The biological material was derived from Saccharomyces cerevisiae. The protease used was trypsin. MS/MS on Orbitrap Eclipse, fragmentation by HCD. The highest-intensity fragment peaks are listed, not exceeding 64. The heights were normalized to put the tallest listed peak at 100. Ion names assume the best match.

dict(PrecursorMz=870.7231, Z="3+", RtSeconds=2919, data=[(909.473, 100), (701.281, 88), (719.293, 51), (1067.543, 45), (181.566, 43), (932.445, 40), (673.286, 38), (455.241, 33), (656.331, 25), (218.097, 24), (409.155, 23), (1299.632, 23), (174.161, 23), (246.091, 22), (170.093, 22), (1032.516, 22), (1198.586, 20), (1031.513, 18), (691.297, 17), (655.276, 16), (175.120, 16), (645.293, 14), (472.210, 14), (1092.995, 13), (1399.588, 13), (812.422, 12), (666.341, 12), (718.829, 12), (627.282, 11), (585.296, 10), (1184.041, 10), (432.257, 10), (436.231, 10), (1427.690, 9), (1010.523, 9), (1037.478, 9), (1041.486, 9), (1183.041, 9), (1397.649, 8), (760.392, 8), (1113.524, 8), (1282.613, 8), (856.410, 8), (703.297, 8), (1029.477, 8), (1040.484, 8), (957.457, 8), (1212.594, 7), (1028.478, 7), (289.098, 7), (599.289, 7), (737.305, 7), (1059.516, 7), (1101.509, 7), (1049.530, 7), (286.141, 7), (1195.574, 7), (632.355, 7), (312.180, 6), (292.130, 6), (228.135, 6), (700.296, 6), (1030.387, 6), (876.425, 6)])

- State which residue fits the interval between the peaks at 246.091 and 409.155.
  Observed difference: 163.064. Matching residue: tyrosine (Y). Residue mass: 163.063.

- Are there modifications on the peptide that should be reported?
  Yes. Modification list: carbamidomethylation on C5, acetylation on K9 and carbamidomethylation on C20.

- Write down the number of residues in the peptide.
  The peptide is 22 residues long.

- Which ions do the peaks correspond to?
  909.473: y8, 1067.543: y10, 455.241: y8²⁺, 656.331: y5, 218.097: a2, 409.155: b3, 1299.632: y12, 246.091: b2, 1198.586: y11, 175.120: y1, 472.210: y3, 1092.995: y19-NH3²⁺, 812.422: y7, 585.296: y4, 1427.690: y13, 1010.523: y9, 1037.478: y18²⁺, 1183.041: y20²⁺, 1282.613: y12-NH3, 957.457: y17²⁺, 1028.478: y18-H2O²⁺, 289.098: int QC(cam), 1101.509: y19²⁺, 1049.530: y10-H2O, 312.180: y2, 292.130: int YQ, 228.135: int GK(ac)

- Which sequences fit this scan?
  1. NMYQC(cam)QMGK(ac)QTMGTPGVALC(cam)HR, very strong

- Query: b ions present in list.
  b2 and b3.

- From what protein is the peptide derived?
  DNA-directed RNA polymerase I subunit RPA135 (RPA135, P22138), residues 715 to 736.

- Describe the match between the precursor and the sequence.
  By calculation the m/z is 870.7216, which means an error of +1.7 ppm.